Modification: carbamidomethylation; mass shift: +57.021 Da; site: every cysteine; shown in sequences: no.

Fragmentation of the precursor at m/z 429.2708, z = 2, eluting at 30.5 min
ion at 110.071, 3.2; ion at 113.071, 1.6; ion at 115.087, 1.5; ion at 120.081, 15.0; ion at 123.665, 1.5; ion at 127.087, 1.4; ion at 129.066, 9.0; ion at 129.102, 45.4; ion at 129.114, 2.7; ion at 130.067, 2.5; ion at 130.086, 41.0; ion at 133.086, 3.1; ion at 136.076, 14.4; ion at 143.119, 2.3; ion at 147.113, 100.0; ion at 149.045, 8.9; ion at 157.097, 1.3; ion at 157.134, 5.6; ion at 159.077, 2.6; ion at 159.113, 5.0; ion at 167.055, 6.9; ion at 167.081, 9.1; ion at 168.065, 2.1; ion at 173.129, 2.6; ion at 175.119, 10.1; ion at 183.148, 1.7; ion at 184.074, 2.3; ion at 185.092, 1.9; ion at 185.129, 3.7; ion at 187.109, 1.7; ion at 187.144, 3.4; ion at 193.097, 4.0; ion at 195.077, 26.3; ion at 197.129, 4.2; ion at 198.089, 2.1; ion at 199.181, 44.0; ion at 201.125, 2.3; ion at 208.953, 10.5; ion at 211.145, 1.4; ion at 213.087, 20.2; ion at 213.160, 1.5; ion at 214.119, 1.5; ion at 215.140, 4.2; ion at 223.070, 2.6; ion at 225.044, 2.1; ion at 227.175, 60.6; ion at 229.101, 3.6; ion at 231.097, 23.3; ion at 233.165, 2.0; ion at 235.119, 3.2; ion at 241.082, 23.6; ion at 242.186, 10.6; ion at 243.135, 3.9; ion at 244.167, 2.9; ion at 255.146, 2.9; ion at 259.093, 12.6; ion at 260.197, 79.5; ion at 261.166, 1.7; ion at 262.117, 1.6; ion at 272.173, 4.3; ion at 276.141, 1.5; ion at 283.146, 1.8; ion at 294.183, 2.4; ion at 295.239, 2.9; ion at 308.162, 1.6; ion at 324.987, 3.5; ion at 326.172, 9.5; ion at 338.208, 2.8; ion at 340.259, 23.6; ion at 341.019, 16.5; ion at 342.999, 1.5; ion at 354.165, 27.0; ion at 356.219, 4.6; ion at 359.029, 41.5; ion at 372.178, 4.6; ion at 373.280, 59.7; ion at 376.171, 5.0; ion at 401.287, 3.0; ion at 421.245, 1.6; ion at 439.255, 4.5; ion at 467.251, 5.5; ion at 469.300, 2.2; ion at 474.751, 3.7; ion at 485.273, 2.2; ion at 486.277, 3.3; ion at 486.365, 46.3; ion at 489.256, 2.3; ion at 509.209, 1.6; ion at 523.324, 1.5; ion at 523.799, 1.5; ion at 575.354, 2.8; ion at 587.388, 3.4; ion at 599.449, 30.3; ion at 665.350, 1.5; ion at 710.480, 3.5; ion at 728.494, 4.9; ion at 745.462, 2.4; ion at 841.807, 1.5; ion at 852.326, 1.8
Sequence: EELLLLK (0.50) or EEILLIK (0.50)
Fragment assignments, assuming the first:
147.113: y1 +K
260.197: y2 +L
373.280: y3 +L
486.365: y4 +L
599.449: y5 +L
728.494: y6 +E
259.093: b2 +EE
372.178: b3 +L
129.102: y1-H2O
130.086: y1-NH3
242.186: y2-H2O
710.480: y6-H2O
241.082: b2-H2O
354.165: b3-H2O
467.251: b4-H2O
231.097: a2
199.181: int. LL-CO
215.140: int. EL-CO
227.175: int. LL
243.135: int. EL
338.208: int. ELL-H2O
340.259: int. LLL
356.219: int. ELL
469.300: int. ELLL

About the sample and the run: Derived from Homo sapiens. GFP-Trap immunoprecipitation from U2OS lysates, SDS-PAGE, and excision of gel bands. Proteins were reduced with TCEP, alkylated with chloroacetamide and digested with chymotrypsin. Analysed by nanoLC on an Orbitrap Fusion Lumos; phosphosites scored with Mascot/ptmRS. Experimental condition: strain: U2OS; material: cells; genotype: TMEM55B wild type-GFP expression (adenovirus); extract: GFP pull-down, gel band, chymotrypsin digest. The instrument was Orbitrap Fusion Lumos, and the fragmentation method was HCD.